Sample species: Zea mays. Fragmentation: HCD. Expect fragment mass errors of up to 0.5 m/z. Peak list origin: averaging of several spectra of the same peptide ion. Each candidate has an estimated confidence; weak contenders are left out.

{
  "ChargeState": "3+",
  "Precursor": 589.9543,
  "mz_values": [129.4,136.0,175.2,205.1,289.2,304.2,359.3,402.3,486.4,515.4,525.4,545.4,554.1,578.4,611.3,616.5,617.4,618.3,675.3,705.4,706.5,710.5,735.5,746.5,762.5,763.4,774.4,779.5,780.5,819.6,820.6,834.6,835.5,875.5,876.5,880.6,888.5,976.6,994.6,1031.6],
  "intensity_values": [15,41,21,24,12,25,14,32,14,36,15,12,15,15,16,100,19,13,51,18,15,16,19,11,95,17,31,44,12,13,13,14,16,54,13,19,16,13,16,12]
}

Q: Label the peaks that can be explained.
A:
  136.0 Imm-Y
  175.2 y1
  289.2 y2
  402.3 y3
  486.4 b9-H2O^2
  515.4 y4
  616.5 y5
  617.4 y5 iso1
  675.3 b6
  762.5 y6-NH3
  763.4 y6-NH3 iso1
  774.4 b7
  779.5 y6
  780.5 y6 iso1
  880.6 y7
  888.5 b8
  976.6 y8-H2O
  994.6 y8

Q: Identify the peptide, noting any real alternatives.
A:
  HM[+15.9949]EGFGVNTYTLINR (confident, 99%)

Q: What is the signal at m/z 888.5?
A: m/z: 888.5 | Ion: b8 | Description: the first 8 residues (HMEGFGVN), charge 1+